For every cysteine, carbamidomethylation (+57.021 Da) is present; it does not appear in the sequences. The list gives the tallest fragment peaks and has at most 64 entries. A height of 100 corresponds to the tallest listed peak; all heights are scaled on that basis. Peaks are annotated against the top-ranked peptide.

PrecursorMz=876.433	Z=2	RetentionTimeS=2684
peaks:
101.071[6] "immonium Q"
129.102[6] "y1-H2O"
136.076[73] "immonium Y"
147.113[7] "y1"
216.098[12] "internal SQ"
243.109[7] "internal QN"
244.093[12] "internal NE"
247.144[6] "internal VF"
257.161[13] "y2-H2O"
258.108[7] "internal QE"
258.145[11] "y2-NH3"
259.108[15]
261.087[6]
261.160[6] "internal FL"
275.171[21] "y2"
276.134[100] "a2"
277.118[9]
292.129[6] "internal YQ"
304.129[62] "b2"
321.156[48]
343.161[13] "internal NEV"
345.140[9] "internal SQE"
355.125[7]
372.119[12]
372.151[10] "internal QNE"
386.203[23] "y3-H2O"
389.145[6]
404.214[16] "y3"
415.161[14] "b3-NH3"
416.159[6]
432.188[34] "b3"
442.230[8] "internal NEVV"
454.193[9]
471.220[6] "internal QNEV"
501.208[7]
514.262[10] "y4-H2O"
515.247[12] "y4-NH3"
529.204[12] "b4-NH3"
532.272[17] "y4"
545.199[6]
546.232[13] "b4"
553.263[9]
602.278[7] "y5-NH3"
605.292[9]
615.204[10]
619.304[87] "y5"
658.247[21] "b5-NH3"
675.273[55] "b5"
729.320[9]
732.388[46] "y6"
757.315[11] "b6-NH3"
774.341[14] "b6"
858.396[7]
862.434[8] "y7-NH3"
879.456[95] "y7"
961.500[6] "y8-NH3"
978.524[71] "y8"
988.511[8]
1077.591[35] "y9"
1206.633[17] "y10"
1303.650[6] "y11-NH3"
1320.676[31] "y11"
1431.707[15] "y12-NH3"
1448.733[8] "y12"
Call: [Delta:H(2)C(2)]-NYQNEVVFLSQEQK
ID confidence: 0.70
Other contenders: none

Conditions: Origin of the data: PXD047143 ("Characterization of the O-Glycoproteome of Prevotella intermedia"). Source species: Prevotella intermedia ATCC 25611 = DSM 20706. Experimental condition: strain: ATCC 25611. Protein digestion was performed with trypsin. Instrument: Orbitrap Fusion Lumos.